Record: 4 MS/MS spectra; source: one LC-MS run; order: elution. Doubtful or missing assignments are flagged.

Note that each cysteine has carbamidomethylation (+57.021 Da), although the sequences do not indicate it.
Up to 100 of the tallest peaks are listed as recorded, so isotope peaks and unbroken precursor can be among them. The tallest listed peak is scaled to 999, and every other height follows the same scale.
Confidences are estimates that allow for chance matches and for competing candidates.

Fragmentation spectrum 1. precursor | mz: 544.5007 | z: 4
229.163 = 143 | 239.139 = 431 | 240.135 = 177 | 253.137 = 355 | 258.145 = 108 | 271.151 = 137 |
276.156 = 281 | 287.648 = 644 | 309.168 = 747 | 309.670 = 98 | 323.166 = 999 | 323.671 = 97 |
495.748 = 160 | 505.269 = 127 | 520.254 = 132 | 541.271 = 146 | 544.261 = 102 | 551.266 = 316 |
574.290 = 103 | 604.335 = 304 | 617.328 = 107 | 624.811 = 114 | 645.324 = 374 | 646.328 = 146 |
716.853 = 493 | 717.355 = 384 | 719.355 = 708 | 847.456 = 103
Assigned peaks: 253.14 b5^2, 258.15 y2-H2O, 271.15 b3, 276.16 y2, 287.65 b6-H3PO4^2, 323.17 b7-H3PO4^2, 323.67 b7-H3PO4^2 isotope, 505.27 b5, 551.27 b12-H3PO4^2, 574.29 b6-H3PO4, 604.34 y6, 624.81 y12^2, 645.32 b7-H3PO4, 646.33 b7-H3PO4 isotope, 716.85 y14^2, 717.36 y14^2 isotope, 719.36 y7, 847.46 y8
Ranking:
#1 GGRPHS(+79.97)APSSGQEKDGSALEK, 99%
Error: -0.8 ppm | Cleavages seen: 8 of 20 | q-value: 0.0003 | Species: Caenorhabditis elegans | Order not shown by the fragments: G1-R3, P4-H5, S6-A7, P8-S9, S10-E13, G16-L19, E20-K21

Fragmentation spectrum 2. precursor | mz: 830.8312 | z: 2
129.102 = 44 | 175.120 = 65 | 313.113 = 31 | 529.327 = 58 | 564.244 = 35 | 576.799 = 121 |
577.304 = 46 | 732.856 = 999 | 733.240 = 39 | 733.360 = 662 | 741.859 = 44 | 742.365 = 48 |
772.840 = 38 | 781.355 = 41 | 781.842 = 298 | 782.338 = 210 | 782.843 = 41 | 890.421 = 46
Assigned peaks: 175.12 y1, 313.11 b4-H3PO4, 529.33 y4, 576.80 y10-H3PO4^2, 577.30 y10-H3PO4^2 isotope, 781.84 parent-H3PO4^2, 782.34 parent-H3PO4^2 isotope, 782.84 parent-H3PO4^2 2nd isotope, 890.42 y7
Ranking:
#1 S(+79.97)AGDLSCPPS(+79.97)PTRR, 80%

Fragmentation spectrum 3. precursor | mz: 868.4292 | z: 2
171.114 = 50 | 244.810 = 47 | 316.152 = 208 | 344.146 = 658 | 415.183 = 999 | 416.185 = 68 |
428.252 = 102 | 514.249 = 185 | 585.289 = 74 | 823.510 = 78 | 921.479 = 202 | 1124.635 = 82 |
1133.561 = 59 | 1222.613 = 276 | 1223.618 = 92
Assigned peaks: 171.11 VA internal, 316.15 a3, 344.15 b3, 415.18 b4, 416.19 b4 isotope, 428.25 y4-H3PO4, 514.25 b5, 585.29 b6, 823.51 y8-H3PO4, 921.48 y8, 1124.64 y11-H3PO4, 1133.56 y10-H2O, 1222.61 y11, 1223.62 y11 isotope
Ranking:
#1 (+42.01)-SDVAVAETPAVKT(+79.97)PTK, 70%
#2 (+42.01)-SDVAVAETPAVKTPT(+79.97)K, 20%

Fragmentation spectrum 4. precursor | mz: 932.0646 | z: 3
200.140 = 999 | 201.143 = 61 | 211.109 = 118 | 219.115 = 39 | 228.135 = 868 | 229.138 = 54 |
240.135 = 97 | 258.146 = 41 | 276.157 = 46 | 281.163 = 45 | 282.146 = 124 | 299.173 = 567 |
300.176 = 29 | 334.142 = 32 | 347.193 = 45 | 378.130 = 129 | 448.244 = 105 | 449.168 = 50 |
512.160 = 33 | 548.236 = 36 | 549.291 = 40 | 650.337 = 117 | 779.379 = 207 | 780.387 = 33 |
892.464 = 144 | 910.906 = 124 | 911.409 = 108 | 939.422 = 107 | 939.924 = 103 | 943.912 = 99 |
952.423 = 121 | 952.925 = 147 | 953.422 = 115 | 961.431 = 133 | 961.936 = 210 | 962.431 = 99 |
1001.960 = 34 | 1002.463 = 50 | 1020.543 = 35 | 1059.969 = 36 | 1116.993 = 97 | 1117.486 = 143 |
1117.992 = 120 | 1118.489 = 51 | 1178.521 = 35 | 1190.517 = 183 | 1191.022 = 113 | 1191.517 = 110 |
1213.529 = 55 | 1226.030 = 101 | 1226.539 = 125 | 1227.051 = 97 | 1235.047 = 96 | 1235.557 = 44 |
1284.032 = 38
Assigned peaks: 200.14 a2, 201.14 a2 isotope, 211.11 b2-NH3, 219.12 AF internal, 228.14 b2, 229.14 b2 isotope, 258.15 y2-H2O, 276.16 y2, 281.16 b3-H2O, 282.15 b3-NH3, 299.17 b3, 300.18 b3 isotope, 334.14 AFD internal, 347.19 y3, 378.13 FDD internal, 448.24 y4, 449.17 AFDD internal, 549.29 y5, 650.34 y6, 779.38 y7, 780.39 y7 isotope, 892.46 y8, 910.91 y16-H3PO4^2, 911.41 y16-H3PO4^2 isotope, 961.43 y17-H3PO4^2, 961.94 y17-H3PO4^2 isotope, 962.43 y17-H3PO4^2 2nd isotope, 1059.97 y18^2, 1235.05 y22-H3PO4^2, 1235.56 y22-H3PO4^2 isotope, 1284.03 y22^2
Ranking:
#1 NLAFDDVTS(+79.97)DEDDEQKIETTTAEK, 90%
#2 NLAFDDVT(+79.97)SDEDDEQKIETTTAEK, 5%
Error: -1.2 ppm | Cleavages seen: 10 of 23 | Species: Caenorhabditis elegans | Order not shown by the fragments: N1-L2, F4-D6, V7-K16, E23-K24

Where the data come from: Source organism: Caenorhabditis elegans. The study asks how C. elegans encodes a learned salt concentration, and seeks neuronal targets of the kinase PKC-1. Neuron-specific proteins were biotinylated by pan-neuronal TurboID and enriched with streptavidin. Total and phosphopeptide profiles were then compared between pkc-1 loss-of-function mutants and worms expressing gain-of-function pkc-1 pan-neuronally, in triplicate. The sample: material: whole animals, neuronal proteins labelled by TurboID; genotype: pan-neuronal pkc-1(A160E) gain of function; pan-neuronal TurboID; time: young adult; extract: streptavidin-enriched proteins, phosphopeptides. Digestion of the proteins employed trypsin. Instrument and fragmentation method: Q Exactive HF, HCD.